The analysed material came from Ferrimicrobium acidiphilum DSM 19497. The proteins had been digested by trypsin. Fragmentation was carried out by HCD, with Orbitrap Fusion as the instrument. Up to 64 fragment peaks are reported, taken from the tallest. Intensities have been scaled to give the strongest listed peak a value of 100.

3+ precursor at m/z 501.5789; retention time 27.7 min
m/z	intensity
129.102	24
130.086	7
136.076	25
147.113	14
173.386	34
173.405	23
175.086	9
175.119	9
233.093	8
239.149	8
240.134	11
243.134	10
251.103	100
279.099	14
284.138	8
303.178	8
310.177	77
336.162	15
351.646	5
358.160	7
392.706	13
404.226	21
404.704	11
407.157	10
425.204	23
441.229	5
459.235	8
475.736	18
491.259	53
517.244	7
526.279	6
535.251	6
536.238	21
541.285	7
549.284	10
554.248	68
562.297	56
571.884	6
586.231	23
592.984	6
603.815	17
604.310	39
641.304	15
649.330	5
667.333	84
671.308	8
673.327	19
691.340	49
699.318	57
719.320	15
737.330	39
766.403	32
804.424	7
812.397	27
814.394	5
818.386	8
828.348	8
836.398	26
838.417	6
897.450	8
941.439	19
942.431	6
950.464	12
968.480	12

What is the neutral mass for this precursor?
First m/z − 1.00728, then × 3: 1501.715 Da.

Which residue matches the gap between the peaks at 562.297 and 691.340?
A difference of 129.043 is observed; it matches glutamate (E), residue mass 129.043.

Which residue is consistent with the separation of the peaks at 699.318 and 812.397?
Gap 113.079: leucine or isoleucine (L/I), residue mass 113.084.

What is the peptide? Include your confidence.
GFDHEILEASTQR (confidence 0.99)

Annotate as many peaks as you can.
ion	m/z
y1	175.119
y2	303.178
y3	404.226
y4	491.259
y5	562.297
b5	586.231
y11-NH3++	641.304
y6-H2O	673.327
y6	691.340
b6	699.318
y7	804.424
b7	812.397
b8	941.439

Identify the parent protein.
Small ribosomal subunit protein uS10 (rpsJ, A0A0D8FX42), residues 13 to 25.

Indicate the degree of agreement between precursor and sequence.
-0.8 ppm, based on a calculated m/z of 501.5793.

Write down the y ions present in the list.
y1, y2, y3, y4, y5, y6 and y7.